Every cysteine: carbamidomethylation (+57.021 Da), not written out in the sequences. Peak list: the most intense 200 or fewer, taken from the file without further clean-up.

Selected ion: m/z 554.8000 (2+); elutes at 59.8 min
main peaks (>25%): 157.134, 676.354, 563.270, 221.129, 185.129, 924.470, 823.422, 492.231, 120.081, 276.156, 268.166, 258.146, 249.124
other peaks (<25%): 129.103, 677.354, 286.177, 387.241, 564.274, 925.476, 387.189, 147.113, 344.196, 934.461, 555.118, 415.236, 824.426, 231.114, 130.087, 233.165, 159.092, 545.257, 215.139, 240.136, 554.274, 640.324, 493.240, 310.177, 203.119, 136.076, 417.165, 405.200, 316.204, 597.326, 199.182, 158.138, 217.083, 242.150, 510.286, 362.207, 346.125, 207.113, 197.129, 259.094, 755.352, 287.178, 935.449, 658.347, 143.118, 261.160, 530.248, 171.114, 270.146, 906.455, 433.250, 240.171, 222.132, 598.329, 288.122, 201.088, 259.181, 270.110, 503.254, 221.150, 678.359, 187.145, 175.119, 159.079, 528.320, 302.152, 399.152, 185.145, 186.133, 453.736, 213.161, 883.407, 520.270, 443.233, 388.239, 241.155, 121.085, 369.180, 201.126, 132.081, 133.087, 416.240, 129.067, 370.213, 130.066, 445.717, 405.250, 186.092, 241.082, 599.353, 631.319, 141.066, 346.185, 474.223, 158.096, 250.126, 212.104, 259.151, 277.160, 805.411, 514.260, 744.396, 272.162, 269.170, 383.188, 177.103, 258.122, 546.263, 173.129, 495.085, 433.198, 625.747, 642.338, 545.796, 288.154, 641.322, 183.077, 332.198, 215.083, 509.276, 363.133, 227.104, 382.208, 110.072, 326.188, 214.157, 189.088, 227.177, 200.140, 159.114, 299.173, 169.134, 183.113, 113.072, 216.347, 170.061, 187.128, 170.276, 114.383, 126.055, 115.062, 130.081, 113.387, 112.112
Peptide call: ALTFIASEEK (very strong, 99%)
Mods: none; Precursor mass error: +3.8 ppm; Intensity explained: 78%; Observed mass: 1107.585 Da
Marked peaks: imm F at 120.081, imm F isotope at 121.085, y1-H2O at 129.103, y1-NH3 at 130.087, int(AS-H2O) at 141.066, y1 at 147.113, a2 at 157.134, a2 isotope at 158.138, int(AS) at 159.079, b2 at 185.129, b2 isotope at 186.133, int(LT-CO) at 187.145, int(SE-CO) at 189.088, int(LT-H2O) at 197.129, int(LT) at 215.139, int(SE) at 217.083, int(TF-CO) at 221.129, int(TF-CO) isotope at 222.132, int(TF-H2O) at 231.114, int(FI-CO) at 233.165, int(EE-H2O) at 241.082, int(TF) at 249.124, int(TF) isotope at 250.126, y2-H2O at 258.146, int(EE) at 259.094, y2-H2O isotope at 259.151, int(FI) at 261.160, b3-H2O at 268.166, b3-H2O isotope at 269.170, int(ASE-H2O) at 270.110, int(IAS) at 272.162, y2 at 276.156, y2 isotope at 277.160, b3 at 286.177, b3 isotope at 287.178, int(ASE) at 288.122, int(FIA) at 332.198, int(LTF-H2O) at 344.196, int(SEE) at 346.125, int(LTF) at 362.207, y3-H2O at 387.189, y3 at 405.200, a4 at 405.250, b4-H2O at 415.236, b4-H2O isotope at 416.240, int(ASEE) at 417.165, b4 at 433.250, y8-H2O++ at 453.736, y4-H2O at 474.223, y4 at 492.231, y4 isotope at 493.240, b5-H2O at 528.320, y5-H2O at 545.257, precursor-H2O++ at 545.796, y5-H2O isotope at 546.263, y5 at 563.270, y5 isotope at 564.274, b6-H2O at 599.353, y6-H2O at 658.347, y6 at 676.354, y6 isotope at 677.354, y6 2nd isotope at 678.359, y7-H2O at 805.411, y7 at 823.422, y7 isotope at 824.426, y8-H2O at 906.455, y8 at 924.470, y8 isotope at 925.476

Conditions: Species sampled: Homo sapiens. The method of fragmentation was HCD.